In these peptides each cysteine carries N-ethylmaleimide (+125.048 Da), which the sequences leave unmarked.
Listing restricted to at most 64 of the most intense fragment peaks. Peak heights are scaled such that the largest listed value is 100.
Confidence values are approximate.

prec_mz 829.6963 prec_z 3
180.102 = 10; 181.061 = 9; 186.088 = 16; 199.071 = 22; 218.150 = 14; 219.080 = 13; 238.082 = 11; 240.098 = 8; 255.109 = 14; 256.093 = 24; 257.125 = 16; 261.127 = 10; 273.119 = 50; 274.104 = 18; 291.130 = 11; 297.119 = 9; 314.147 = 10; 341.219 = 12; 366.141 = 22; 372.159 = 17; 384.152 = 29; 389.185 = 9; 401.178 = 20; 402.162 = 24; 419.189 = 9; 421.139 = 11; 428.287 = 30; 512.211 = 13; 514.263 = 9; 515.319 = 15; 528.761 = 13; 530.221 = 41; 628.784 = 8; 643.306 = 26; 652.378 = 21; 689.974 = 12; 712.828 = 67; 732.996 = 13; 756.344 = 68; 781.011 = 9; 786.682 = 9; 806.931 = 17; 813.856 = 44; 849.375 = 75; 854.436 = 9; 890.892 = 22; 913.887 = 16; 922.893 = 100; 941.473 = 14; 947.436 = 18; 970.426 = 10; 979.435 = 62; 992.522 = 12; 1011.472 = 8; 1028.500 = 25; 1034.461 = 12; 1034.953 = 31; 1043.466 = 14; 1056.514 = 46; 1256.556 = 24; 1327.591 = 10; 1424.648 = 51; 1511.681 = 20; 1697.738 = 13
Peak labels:
ion	m/z
y2	218.150
y4	428.287
y5	515.319
y6	652.378
y8	854.436
y9	941.473
y10	1028.500
y11	1256.556
y11++	628.784
y12	1327.591
y13	1424.648
y13++	712.828
y14	1511.681
y14++	756.344
y15++	813.856
y16	1697.738
y16++	849.375
y17++	922.893
y18++	979.435
y19++	1043.466
y22+++	786.682
b3	274.104
b4	402.162
b5	530.221
b6	643.306
y10-NH3	1011.472
y17-CH4SO++	890.892
y17-H2O++	913.887
y18-CH4SO++	947.436
y18-H2O++	970.426
y19-H2O++	1034.461
y19-NH3++	1034.953
b2-H2O	199.071
b3-H2O	256.093
b4-H2O	384.152
b5-H2O	512.211
int. GQ	186.088
int. M(ox)A	219.080
int. SGQ-H2O	255.109
int. QQ	257.125
int. LM(ox)	261.127
int. SGQ	273.119
int. GQQ	314.147
int. QLM(ox)	389.185
int. SGQQ	401.178
int. M(ox)ADS	421.139
Assignment: (ac)-SSGQQLM(ox)ADSPACSSSDHSPLAK
Reliability: very strong
Other possibilities: n/a
Elemental formula: C100H159N29O41S2 | Calculated monoisotopic mass: 2486.0690 Da | Precursor error: -0.8 ppm | Share of listed intensity explained: 83% | Cleavages seen: 18 of 22 | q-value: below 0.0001 | Source protein: E1 ubiquitin-activating enzyme (Uba1, Q8T0L3) | Position in protein: 2-24 | Protein's organism: Drosophila melanogaster

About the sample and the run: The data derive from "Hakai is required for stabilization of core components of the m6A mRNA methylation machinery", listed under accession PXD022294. Biological source: Drosophila melanogaster. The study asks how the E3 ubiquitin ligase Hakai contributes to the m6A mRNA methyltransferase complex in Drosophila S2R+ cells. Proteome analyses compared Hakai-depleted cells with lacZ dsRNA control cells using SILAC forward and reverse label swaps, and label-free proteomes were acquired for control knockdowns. The protease here was trypsin. Data were collected with HCD fragmentation on Q Exactive Plus.